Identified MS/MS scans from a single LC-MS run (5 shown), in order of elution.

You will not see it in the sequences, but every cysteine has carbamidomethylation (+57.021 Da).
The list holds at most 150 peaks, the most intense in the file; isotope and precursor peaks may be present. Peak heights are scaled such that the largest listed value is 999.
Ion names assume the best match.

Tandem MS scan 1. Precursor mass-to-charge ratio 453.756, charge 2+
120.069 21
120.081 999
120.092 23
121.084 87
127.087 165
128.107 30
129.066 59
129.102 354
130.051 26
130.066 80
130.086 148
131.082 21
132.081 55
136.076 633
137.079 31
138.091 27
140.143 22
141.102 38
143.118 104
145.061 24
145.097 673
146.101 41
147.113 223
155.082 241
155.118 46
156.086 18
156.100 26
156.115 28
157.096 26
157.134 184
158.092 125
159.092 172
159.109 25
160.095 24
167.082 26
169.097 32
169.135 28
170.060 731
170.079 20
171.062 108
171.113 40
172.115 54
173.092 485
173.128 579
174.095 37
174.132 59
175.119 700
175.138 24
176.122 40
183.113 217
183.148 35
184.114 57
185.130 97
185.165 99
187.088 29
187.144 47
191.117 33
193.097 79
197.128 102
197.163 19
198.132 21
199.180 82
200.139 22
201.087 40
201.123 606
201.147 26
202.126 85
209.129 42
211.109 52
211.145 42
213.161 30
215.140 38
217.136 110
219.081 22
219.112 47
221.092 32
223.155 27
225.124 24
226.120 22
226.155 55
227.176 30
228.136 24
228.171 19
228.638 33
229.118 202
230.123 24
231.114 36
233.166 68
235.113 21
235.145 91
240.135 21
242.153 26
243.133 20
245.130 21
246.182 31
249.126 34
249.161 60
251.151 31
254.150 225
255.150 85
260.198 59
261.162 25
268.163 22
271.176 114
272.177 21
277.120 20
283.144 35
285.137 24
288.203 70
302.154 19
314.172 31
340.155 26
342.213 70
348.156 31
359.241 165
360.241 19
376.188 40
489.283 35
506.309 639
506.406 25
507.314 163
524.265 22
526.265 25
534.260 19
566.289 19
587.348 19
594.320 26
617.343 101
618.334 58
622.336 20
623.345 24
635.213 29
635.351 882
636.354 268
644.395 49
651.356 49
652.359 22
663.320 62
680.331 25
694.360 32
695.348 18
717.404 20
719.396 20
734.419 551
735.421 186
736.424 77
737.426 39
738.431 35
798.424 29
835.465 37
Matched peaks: 120.081 is imm F; 121.084 is imm F isotope; 145.097 is a2; 146.101 is a2 isotope; 155.082 is b2-18; 156.086 is b2-18 isotope; 157.134 is int AL-28; 158.092 is y1-17; 173.092 is b2; 173.128 is int TV-28; 174.095 is b2 isotope; 174.132 is int TV-28 isotope; 175.119 is y1; 176.122 is y1 isotope; 183.113 is int TV-18; 184.114 is int TV-18 isotope; 185.130 is int AL; 191.117 is int FA-28; 201.123 is int TV; 202.126 is int TV isotope; 211.109 is int VE-18; 219.112 is int FA; 229.118 is int VE; 230.123 is int VE isotope; 254.150 is b3-18; 271.176 is y2-17; 277.120 is int EF; 288.203 is y2; 342.213 is y3-17; 348.156 is int EFA; 359.241 is y3; 376.188 is int VEF; 489.283 is y4-17; 506.309 is y4; 507.314 is y4 isotope; 617.343 is y5-18; 635.351 is y5; 636.354 is y5 isotope; 734.419 is y6; 735.421 is y6 isotope; 736.424 is y6 2nd isotope; 737.426 is y6 3rd isotope; 835.465 is y7
Ranked matches:
  ATVEFALR (almost certain)
Monoisotopic mass: 905.4971 Da

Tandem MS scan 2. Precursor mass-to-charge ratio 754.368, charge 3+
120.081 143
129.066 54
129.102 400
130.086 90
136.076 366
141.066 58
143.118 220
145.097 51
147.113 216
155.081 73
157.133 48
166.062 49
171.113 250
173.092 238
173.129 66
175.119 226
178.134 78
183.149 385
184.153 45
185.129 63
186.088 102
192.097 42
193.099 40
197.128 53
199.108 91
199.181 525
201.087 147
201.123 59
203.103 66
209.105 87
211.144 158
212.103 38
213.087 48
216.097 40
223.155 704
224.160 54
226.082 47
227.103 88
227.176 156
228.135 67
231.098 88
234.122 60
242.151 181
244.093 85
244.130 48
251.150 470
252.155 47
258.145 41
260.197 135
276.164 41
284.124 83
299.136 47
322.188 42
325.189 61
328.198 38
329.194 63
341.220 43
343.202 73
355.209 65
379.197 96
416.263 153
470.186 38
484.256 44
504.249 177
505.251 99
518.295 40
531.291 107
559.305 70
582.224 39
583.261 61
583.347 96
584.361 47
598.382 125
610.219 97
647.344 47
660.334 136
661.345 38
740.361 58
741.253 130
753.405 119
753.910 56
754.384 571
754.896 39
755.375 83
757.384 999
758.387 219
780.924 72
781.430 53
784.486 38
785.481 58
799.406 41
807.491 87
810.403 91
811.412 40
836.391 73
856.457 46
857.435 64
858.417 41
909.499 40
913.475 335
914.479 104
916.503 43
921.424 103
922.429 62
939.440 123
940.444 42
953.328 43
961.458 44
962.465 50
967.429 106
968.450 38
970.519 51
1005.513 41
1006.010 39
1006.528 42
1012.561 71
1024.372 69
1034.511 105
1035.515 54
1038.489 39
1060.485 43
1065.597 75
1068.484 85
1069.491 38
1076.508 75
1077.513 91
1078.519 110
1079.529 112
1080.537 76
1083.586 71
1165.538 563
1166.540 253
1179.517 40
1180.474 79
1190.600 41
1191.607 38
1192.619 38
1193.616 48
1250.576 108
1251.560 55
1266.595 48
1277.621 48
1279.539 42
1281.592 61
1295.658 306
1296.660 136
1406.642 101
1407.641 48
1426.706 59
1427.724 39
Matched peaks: 175.119 is y1; 199.181 is a2; 227.176 is b2; 228.135 is int AVG; 284.124 is int PDA; 341.220 is b3; 379.197 is y6^2+; 416.263 is y3; 470.186 is int PEDQ; 531.291 is y4; 660.334 is y5; 740.361 is y6-17; 757.384 is y6; 758.387 is y6 isotope; 856.457 is y7; 913.475 is y8; 914.479 is y8 isotope; 1083.586 is y10; 1295.658 is y12; 1296.660 is y12 isotope; 1426.706 is y13
Ranked matches:
  IINENGGHMPDAVGVPEDQLR (almost certain)
Monoisotopic mass: 2260.0906 Da

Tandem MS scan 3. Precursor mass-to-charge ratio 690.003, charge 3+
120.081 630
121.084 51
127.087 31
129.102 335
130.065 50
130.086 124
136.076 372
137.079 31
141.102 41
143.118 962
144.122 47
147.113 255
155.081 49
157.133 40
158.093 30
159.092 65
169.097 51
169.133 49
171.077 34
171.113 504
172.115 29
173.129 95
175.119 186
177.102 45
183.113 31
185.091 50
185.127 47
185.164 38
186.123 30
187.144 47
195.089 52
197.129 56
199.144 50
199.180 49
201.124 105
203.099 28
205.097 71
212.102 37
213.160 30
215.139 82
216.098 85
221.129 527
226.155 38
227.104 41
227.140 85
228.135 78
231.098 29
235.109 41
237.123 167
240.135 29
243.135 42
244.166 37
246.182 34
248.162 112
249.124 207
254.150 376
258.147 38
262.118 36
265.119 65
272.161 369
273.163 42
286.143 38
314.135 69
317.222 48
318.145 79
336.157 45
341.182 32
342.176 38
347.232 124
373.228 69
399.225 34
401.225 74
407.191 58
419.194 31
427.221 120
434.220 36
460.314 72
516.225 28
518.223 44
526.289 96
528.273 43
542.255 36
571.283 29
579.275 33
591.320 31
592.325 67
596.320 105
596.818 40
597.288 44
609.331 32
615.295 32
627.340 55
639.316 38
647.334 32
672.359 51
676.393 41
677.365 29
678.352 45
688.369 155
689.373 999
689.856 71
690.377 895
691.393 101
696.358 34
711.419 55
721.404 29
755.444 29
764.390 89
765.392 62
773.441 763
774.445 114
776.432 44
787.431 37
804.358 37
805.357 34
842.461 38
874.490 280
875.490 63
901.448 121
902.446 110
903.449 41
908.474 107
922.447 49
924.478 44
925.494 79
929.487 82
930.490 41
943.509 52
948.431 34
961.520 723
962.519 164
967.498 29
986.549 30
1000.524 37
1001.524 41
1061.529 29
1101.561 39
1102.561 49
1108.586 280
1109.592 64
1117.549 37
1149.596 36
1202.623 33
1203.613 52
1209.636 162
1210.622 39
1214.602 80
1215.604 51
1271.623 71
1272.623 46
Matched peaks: 120.081 is imm F; 121.084 is imm F isotope; 129.102 is y1-18; 130.086 is y1-17; 136.076 is imm Y; 137.079 is imm Y isotope; 143.118 is a2; 144.122 is a2 isotope; 147.113 is y1; 171.113 is b2; 172.115 is b2 isotope; 212.102 is int GPG; 244.166 is a3; 246.182 is y2; 254.150 is b3-18; 272.161 is b3; 273.163 is b3 isotope; 317.222 is y3; 711.419 is y7; 842.461 is y8; 929.487 is y9; 930.490 is y9 isotope; 1117.549 is y11; 1214.602 is y12; 1215.604 is y12 isotope; 1271.623 is y13; 1272.623 is y13 isotope
Ranked matches:
  GITYTNFGPGMSMGHTVAVK (almost certain)
Monoisotopic mass: 2066.9918 Da

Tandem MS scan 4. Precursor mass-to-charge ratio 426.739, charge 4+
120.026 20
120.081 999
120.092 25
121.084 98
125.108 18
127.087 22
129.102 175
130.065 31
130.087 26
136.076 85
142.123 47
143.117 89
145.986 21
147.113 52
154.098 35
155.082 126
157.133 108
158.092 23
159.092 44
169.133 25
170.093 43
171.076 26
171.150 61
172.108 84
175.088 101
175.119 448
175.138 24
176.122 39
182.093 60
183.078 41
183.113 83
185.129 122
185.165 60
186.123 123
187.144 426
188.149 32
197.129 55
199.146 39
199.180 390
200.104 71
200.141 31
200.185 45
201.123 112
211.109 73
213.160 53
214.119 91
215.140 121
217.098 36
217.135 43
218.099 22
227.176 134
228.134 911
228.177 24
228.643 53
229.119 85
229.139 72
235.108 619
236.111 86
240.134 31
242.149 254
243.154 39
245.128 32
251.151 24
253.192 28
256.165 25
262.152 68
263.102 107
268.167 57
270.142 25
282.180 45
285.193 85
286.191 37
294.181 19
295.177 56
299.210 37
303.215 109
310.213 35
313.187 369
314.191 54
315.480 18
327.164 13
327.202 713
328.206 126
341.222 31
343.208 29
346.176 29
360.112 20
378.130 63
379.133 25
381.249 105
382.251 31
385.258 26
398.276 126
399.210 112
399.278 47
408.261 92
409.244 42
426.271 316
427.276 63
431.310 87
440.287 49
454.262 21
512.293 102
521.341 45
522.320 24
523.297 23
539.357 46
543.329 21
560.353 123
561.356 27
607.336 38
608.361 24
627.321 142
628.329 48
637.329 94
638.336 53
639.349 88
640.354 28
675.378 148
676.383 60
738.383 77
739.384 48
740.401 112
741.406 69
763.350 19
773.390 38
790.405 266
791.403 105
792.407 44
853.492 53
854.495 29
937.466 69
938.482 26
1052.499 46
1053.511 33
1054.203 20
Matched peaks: 120.081 is imm F; 121.084 is imm F isotope; 158.092 is y1-17; 175.119 is y1; 176.122 is y1 isotope; 200.141 is a2; 211.109 is b2-17; 228.134 is b2; 299.210 is a3; 303.215 is y2; 327.202 is b3; 328.206 is b3 isotope; 378.130 is int DFD; 379.133 is int DFD isotope; 408.261 is b4-18; 409.244 is b4-17; 431.310 is y3; 521.341 is b5-18; 539.357 is b5; 543.329 is y4-17; 560.353 is y4; 561.356 is y4 isotope; 675.378 is y5; 676.383 is y5 isotope; 790.405 is y6; 791.403 is y6 isotope; 792.407 is y6 2nd isotope; 937.466 is y7; 1052.499 is y8; 1053.511 is y8 isotope
Ranked matches:
  LNVVILDFDDEKKR (almost certain)
Monoisotopic mass: 1702.9254 Da
Probable co-eluting peptide: QALIILDIHSR/3 at m/z 426.92, with 200.104 is b2; 262.152 is y2; 313.187 is b3; 399.210 is y3; 426.271 is b4; 512.293 is y4; 627.321 is y5; 740.401 is y6; 853.492 is y7

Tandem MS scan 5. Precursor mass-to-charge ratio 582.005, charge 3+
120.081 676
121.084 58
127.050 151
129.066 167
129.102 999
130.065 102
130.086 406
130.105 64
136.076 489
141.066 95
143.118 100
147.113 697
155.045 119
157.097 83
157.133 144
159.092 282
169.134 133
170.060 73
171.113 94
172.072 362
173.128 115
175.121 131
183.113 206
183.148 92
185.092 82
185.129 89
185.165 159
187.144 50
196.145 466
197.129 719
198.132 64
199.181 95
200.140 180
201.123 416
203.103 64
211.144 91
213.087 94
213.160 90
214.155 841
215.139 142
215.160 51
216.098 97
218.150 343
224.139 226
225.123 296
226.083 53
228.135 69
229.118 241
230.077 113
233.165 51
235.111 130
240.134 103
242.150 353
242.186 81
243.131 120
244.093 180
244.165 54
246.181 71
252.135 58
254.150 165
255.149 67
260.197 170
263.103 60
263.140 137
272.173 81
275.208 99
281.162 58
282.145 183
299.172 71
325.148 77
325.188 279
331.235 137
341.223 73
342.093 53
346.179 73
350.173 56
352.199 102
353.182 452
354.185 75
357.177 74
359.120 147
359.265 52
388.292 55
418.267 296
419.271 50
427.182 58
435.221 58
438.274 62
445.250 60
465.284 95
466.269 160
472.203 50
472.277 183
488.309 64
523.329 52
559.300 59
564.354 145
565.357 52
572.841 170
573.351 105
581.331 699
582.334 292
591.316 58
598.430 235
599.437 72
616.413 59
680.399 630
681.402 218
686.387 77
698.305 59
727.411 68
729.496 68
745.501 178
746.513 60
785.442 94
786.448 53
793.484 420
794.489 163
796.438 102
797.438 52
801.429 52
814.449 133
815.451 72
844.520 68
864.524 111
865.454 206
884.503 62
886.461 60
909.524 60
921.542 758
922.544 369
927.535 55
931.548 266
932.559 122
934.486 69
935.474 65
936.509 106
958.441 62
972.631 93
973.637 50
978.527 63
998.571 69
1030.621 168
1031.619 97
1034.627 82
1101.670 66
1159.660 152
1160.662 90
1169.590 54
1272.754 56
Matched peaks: 120.081 is imm F; 121.084 is imm F isotope; 129.102 is y1-18; 130.086 is y1-17; 130.105 is y1-18 isotope; 147.113 is y1; 155.045 is b2-17; 172.072 is b2; 275.208 is y2; 325.148 is b4-17; 388.292 is y3; 598.430 is y5; 599.437 is y5 isotope; 745.501 is y6; 972.631 is y8; 973.637 is y8 isotope; 1101.670 is y9
Ranked matches:
  GNIGVTTENIFPIIKK (highly likely)
Monoisotopic mass: 1742.9931 Da

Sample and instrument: enzyme=trypsin. Which instrument and fragmentation? Q Exactive HF and HCD.